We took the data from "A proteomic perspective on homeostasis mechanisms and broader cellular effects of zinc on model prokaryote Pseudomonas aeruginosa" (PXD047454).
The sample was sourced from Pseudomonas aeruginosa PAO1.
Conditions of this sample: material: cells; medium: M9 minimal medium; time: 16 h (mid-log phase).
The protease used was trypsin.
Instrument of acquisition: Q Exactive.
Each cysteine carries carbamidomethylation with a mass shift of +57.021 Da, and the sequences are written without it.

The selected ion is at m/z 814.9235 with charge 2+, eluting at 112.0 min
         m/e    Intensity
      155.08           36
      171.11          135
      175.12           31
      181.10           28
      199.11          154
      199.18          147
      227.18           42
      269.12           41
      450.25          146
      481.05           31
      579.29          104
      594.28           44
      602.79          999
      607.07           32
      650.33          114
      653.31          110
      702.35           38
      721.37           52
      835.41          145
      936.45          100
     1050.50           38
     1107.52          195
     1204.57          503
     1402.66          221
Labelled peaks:
175.12: y1 +R
450.25: y4 +AFG
579.29: y5 +E
650.33: y6 +A
721.37: y7 +A
835.41: y8 +N
936.45: y9 +T
1050.50: y10 +N
1107.52: y11 +G
1204.57: y12 +P
602.79: y12(2+)
653.31: y13(2+) +T
1402.66: y14 +P
227.18: b2 +LL
594.28: y12-NH3(2+)
199.18: a2
155.08: PG internal
171.11: PT-CO internal
181.10: PT-H2O internal
199.11: PT internal
269.12: PGN internal
Top candidate: LLPTPGNTNAAEAFGR (confident)
Modified residues: none; Formula: C71H113N21O23; Bonds covered: 12 of 15; Protein's organism: Pseudomonas aeruginosa